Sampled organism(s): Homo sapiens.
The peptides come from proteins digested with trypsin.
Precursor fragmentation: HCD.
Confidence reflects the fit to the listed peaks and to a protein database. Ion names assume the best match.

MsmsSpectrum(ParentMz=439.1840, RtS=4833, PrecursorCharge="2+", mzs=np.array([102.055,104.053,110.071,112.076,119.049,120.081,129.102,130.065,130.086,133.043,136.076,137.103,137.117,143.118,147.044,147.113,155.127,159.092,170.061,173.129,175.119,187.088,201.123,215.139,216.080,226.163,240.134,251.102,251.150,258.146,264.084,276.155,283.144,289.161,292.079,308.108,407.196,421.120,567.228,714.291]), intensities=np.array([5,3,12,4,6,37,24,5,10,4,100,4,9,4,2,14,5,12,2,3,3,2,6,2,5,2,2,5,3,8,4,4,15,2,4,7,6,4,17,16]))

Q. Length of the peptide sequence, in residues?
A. 6 residues long.

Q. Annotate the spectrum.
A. [(102.055, "Imm-E"), (104.053, "Imm-M"), (120.081, "Imm-F"), (129.102, "y1-H2O"), (130.086, "y1-NH3"), (133.043, "Imm-C(cam)"), (136.076, "Imm-Y"), (147.113, "y1"), (258.146, "y2-H2O"), (264.084, "int(C[Carbamidomethyl]M-CO)"), (276.155, "y2"), (283.144, "a2"), (292.079, "int(C[Carbamidomethyl]M)"), (308.108, "int(FC[Carbamidomethyl])"), (407.196, "y3"), (421.120, "int(C[Carbamidomethyl]ME)"), (567.228, "y4"), (714.291, "y5")]

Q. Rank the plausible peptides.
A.
1. YFC[Carbamidomethyl]MEK (0.99)

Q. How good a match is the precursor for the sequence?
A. Calculated m/z 439.1828 implies an error of +2.8 ppm.

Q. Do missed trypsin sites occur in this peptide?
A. No site was missed.